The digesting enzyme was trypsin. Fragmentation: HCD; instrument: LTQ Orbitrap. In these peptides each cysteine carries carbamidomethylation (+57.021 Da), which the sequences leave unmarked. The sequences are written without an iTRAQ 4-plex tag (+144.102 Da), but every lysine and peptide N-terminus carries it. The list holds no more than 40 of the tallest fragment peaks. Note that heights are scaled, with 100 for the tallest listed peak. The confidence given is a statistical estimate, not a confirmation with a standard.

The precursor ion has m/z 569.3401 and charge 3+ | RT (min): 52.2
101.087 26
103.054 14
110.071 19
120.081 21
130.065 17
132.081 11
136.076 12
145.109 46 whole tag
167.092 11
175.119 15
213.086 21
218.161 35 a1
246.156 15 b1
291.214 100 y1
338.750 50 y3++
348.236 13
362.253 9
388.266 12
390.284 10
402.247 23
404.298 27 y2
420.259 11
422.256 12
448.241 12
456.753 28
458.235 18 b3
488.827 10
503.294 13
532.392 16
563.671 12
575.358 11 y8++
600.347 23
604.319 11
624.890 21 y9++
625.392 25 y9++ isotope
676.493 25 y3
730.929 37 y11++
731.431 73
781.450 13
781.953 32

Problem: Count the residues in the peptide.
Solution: 12 amino acid residues.

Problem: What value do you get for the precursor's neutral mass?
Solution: 1704.998 Da, obtained as 3 × (m/z − 1.00728).

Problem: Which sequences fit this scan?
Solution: TPDVSSALDKLK
P(correct): 0.99

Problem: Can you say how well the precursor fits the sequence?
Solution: Theoretical m/z 569.3402; mass error -0.1 ppm.

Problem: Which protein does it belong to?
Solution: Apolipoprotein C-I (APOC1, P02654), residues 27 to 38.